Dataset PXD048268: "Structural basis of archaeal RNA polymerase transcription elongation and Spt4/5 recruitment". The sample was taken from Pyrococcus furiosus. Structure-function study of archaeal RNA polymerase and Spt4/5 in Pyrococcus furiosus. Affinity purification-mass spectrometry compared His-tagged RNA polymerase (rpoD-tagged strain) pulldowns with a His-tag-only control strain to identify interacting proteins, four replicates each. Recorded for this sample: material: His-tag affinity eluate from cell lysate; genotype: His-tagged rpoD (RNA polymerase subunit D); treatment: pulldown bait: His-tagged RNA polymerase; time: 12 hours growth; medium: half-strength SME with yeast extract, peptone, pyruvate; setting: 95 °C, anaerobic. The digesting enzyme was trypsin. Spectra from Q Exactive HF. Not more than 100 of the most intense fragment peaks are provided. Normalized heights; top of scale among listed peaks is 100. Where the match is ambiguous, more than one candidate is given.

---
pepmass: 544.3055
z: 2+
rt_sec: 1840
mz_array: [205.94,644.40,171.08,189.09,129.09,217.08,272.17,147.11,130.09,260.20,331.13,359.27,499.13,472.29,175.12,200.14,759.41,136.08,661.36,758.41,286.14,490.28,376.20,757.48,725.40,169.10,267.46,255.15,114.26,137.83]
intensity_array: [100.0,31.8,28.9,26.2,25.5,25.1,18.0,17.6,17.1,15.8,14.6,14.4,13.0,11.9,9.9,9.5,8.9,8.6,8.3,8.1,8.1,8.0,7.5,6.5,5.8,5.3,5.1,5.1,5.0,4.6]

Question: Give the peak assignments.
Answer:
| m/z | ion |
|---|---|
| 147.11 | y1 |
| 260.20 | y2 |
| 359.27 | y3 |
| 644.40 | y6 |
| 757.48 | y7 |
| 217.08 | b2 |
| 331.13 | b3 |
| 130.09 | y1-NH3 |
| 189.09 | a2 |
| 286.14 | internal GEV |

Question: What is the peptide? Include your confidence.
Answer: TDNLGEVVLK, 99%

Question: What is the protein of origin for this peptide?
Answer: Homoserine dehydrogenase (PFDSM3638_05530, A0A5C0XSD3), residues 283 to 292.

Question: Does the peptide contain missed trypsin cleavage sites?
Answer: It has none.